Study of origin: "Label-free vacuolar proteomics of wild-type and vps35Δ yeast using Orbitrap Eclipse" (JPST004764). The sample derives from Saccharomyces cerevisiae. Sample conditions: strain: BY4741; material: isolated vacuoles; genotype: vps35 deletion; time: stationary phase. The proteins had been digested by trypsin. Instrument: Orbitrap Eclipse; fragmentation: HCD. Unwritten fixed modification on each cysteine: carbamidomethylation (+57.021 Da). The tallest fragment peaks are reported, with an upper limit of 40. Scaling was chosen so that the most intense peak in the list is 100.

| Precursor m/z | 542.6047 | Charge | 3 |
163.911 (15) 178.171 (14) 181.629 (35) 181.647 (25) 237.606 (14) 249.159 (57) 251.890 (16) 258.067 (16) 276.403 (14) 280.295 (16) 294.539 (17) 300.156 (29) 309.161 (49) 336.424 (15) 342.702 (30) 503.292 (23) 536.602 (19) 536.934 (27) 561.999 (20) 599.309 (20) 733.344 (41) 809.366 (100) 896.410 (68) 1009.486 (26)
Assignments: y7 at 896.410, b5++ at 309.161, y6 at 733.344, b5-H2O++ at 300.156, p-NH3+++ at 536.934, y8 at 1009.486, y4 at 503.292, b5-H2O at 599.309, p-H2O+++ at 536.602
Putative peptide: HIQHTIYDDLTNR - 90%
Mods: none
Chemical formula: C70H108N22O23
Theoretical neutral mass: 1624.7958 Da
Precursor error: -2.1 ppm
Share of listed intensity explained: 43%
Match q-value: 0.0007
From protein: Serine/threonine-protein kinase TOR1 (TOR1, P35169)
Position in protein: 1164-1176
Organism: Saccharomyces cerevisiae
Neutral mass: 1624.792 Da
Residues whose order the peaks leave open: H1-T5, L10-R13